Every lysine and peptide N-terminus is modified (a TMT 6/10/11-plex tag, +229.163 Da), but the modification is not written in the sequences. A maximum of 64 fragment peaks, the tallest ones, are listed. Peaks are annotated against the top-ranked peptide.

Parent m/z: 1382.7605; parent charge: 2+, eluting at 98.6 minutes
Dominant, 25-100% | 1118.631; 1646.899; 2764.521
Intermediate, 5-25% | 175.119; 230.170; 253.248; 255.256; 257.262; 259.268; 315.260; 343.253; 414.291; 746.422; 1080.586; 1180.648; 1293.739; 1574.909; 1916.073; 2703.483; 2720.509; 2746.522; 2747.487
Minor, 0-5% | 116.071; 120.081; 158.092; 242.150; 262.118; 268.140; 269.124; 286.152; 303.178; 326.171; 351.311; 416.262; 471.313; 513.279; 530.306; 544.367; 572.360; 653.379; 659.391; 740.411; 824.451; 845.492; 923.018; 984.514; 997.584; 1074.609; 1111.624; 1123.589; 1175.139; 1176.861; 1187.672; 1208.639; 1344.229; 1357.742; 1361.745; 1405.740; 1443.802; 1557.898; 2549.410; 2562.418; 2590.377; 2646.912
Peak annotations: none made
Peptide: no reliable match
Observed mass: 2763.506 Da

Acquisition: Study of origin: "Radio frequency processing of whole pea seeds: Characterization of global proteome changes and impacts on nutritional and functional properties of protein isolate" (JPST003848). The biological source of the sample is Lathyrus oleraceus subsp. oleraceus. The sample: material: seed protein isolate. Digestion of the proteins employed trypsin. Measurements were performed with Q Exactive as the instrument.